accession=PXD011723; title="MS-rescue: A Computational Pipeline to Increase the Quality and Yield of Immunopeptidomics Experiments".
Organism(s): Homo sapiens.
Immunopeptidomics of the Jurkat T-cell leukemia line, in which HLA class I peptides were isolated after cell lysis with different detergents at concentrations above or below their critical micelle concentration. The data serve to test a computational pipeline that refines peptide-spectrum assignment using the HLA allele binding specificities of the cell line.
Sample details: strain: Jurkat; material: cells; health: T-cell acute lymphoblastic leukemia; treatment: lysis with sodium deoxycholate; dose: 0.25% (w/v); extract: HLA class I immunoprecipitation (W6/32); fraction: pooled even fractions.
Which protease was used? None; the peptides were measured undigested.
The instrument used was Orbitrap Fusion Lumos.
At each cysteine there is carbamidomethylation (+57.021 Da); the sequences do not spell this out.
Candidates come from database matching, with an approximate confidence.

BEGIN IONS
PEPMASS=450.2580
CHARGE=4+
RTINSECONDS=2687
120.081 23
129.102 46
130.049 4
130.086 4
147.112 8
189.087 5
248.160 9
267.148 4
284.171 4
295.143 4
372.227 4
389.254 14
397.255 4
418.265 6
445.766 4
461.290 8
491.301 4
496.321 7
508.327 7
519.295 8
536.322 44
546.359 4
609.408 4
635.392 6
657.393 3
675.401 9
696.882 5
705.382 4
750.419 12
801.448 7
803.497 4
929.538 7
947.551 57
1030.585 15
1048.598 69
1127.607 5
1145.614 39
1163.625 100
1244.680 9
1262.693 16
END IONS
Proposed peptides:
- KLFFVDTGSKEKGLTK, probability 99%
Modifications: none | Elemental formula: C83H136N20O24 | Precursor error: -0.4 ppm | Bond coverage: 12 of 15 | Precursor neutral mass: 1797.003 Da | Order taken from the database: K1-F3, G13-L14
Fragment ions:
* 120.081 = immonium F
* 129.102 = y_1-H2O
* 130.086 = y_1-NH3
* 147.112 = y_1
* 248.160 = y_2
* 267.148 = FF-CO internal
* 295.143 = FF internal
* 372.227 = b_3-NH3
* 389.254 = b_3
* 418.265 = y_4
* 445.766 = y_8^2
* 508.327 = a_4
* 519.295 = b_4-NH3
* 536.322 = b_4
* 546.359 = y_5
* 635.392 = b_5
* 657.393 = y_6-H2O
* 675.401 = y_6
* 705.382 = y_13^2
* 750.419 = b_6
* 803.497 = y_7
* 929.538 = y_9-H2O
* 947.551 = y_9
* 1030.585 = y_10-H2O
* 1048.598 = y_10
* 1145.614 = y_11-H2O
* 1163.625 = y_11
* 1244.680 = y_12-H2O
* 1262.693 = y_12